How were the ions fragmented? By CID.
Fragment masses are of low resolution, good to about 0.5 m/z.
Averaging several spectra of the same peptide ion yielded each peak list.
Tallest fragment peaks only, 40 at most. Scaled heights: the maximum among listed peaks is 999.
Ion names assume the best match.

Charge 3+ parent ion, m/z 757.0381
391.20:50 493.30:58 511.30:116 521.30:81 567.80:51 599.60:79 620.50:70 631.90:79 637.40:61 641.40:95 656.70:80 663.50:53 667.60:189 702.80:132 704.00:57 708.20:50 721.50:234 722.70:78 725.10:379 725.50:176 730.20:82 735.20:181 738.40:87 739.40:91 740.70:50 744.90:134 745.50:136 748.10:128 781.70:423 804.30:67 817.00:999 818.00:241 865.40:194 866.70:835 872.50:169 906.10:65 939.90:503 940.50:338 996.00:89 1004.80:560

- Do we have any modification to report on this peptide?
  The answer is no.

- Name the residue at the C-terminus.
  R, arginine.

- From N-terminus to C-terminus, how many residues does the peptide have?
  A total of 19 residues.

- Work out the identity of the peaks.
  y7 at 865.40 | y8^2 +R at 511.30 | y9^2 +I at 567.80 | y10^2 +Q at 631.90 | y11^2 +A at 667.60 | y12^2 +D at 725.10 | y13^2 +L at 781.70 | y14^2 +A at 817.00 | y15^2 +V at 866.70 | y16^2 +F at 939.90 | b3 +FNE at 391.20 | b12^2 at 702.80 | b7-NH3 at 804.30 | y17^2 or b17^2 at 1004.80

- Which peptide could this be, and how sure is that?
  FNEFVALDAQIRPNDYNSR
ID confidence: confident, 99%

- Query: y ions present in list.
  y7, y8, y9, y10, y11, y12, y13, y14, y15 and y16.

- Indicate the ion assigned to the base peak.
  The ion at m/z 817.00 is y14^2, corresponding to the last 14 residues (ALDAQIRPNDYNSR), charge 2+.

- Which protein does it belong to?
  Vacuolar morphogenesis protein 7 homolog (SPCC594.06c, O74509), residues 41 to 59.